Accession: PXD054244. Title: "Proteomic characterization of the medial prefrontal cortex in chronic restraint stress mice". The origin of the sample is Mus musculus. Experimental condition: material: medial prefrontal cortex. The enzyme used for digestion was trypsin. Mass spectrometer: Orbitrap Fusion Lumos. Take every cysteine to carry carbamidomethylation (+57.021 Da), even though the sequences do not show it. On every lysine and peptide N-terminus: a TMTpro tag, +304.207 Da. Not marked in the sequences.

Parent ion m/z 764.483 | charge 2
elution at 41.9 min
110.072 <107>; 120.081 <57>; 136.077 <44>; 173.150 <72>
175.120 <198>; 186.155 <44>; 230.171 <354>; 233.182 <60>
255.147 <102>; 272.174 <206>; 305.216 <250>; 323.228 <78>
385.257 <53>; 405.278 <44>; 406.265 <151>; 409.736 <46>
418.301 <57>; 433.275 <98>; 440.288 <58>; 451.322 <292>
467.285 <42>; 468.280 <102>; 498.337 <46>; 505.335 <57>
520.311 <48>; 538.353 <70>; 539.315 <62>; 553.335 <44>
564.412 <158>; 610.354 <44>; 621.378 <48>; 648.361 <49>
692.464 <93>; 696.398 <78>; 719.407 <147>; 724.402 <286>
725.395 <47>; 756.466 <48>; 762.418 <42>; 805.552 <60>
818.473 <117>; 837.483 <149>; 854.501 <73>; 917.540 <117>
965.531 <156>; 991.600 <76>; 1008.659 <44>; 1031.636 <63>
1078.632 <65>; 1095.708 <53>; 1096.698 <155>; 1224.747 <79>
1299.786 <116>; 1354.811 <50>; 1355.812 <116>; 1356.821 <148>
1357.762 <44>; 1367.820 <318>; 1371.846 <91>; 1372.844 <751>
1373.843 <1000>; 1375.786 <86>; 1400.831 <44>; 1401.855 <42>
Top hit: QSAGAVVIILPR
Assignment confidence: very strong, 99%
Not ruled out: none
Calculated monoisotopic mass: 1526.9469 Da | Bonds covered: 10 of 11 | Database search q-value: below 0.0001 | Observed mass: 1526.951 Da | Order not fixed by the main ion series: A3-G4
Ion assignments:
- y1, 175.12
- y2, 272.17
- y3, 385.26
- y4, 498.34
- y7++, 405.28
- y10, 1008.66
- y11, 1095.71
- b1, 433.28
- b2, 520.31
- b4, 648.36
- b5, 719.41
- b6, 818.47
- b7, 917.54
- y2-NH3, 255.15
- whole tag, 305.22
Likely co-fragmented peptide: TFGNLQLK (2+), giving y1 451.32, b2 553.34, b3 610.35, y3 692.46, b4 724.40, y4 805.55, b5 837.48, b7 1078.63